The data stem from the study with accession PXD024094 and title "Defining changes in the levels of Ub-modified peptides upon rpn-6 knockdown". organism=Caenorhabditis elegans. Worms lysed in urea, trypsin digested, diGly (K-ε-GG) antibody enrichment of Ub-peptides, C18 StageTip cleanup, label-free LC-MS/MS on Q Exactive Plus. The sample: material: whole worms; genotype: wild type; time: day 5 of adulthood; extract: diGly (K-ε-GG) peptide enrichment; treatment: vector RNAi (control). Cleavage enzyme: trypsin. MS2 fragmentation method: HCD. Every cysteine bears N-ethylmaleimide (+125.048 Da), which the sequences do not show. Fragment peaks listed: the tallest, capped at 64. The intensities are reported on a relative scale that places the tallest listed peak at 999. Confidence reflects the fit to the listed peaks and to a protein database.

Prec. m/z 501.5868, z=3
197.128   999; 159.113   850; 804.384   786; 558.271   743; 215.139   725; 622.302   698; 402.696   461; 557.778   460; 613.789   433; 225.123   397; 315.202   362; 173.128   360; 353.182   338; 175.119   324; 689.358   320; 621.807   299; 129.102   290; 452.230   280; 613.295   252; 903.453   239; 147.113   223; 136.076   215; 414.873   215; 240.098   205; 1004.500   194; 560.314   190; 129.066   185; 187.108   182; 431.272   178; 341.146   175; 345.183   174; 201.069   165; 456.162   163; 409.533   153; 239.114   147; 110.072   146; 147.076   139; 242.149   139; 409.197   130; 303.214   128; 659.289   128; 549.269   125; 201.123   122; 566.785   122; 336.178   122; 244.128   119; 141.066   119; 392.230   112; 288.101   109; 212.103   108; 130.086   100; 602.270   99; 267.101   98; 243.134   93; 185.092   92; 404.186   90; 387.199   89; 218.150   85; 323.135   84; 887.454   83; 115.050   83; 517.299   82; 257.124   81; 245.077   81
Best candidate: ELQQTVDEEQKR (confidence 0.99)
Formula: C61H103N19O25; Precursor error: +0.9 ppm; Cleavages seen: 10 of 11; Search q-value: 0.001; Precursor neutral mass: 1501.739 Da
Peak assignments: y6 804.384, y9-NH3++ 558.271, a2 215.139, y10-NH3++ 622.302, y6++ 402.696, y9-H2O++ 557.778, b2-H2O 225.123, internal TV-CO 173.128, b3-H2O 353.182, y1 175.119, y5 689.358, y10-H2O++ 621.807, y7++ 452.230, y7 903.453, y8 1004.500, y4 560.314, y3 431.272, y5++ 345.183, internal LQ 242.149, y2 303.214, internal TV 201.123, y9++ 566.785, y5-H2O++ 336.178, b2 243.134, internal QQ 257.124, internal DE 245.077